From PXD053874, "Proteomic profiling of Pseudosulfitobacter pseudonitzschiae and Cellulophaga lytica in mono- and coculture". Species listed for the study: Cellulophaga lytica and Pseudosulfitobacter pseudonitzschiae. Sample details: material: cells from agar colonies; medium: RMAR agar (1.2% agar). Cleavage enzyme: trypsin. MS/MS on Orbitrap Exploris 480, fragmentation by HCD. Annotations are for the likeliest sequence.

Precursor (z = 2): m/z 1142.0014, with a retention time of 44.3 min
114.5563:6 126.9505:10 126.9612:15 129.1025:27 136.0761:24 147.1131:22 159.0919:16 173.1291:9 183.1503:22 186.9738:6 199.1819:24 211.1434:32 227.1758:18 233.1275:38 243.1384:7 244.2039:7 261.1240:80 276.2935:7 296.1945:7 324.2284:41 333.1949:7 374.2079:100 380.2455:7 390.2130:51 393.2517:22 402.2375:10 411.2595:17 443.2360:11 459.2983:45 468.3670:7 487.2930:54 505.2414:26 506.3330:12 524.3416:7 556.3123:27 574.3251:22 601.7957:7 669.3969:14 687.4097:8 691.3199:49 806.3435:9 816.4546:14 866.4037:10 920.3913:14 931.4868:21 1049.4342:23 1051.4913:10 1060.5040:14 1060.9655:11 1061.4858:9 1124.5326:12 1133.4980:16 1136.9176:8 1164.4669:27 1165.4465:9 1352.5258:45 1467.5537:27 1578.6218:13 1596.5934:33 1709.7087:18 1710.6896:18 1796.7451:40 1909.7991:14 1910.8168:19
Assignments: y1 = 147.11 | y2 = 333.19 | y3 = 390.21 | y4 = 505.24 | y5 = 691.32 | y6 = 806.34 | y7 = 920.39 | y8 = 1049.43 | y9 = 1164.47 | y11 = 1352.53 | y12 = 1467.55 | y13 = 1596.59 | y16 = 1909.80 | b2 = 261.12 | b3 = 374.21 | b4 = 487.29 | b5 = 574.33 | b6 = 687.41 | b7 = 816.45 | b8 = 931.49 | y1-18 = 129.10 | b5-18 = 556.31 | b6-18 = 669.40 | a2 = 233.13 | a4 = 459.30 | precursor-17(2+) = 1133.50 | int PI-28 = 183.15 | int II-28 = 199.18 | int PI = 211.14 | int II = 227.18 | int PII = 324.23 | int PIIS = 411.26 | int PIISI = 524.34 | imm(Y) = 136.08 | imm(W) = 159.09 | y16+i = 1910.82
Sequence: YPIISIEDGMDENDWDGWK
ID confidence: 99%
PTMs: none | Molecular formula: C102H143N23O35S | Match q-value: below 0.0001 | Source protein: Enolase (eno, F0RF21) | Protein positions: 283-301 | Species: Cellulophaga lytica | Observed mass: 2281.988 Da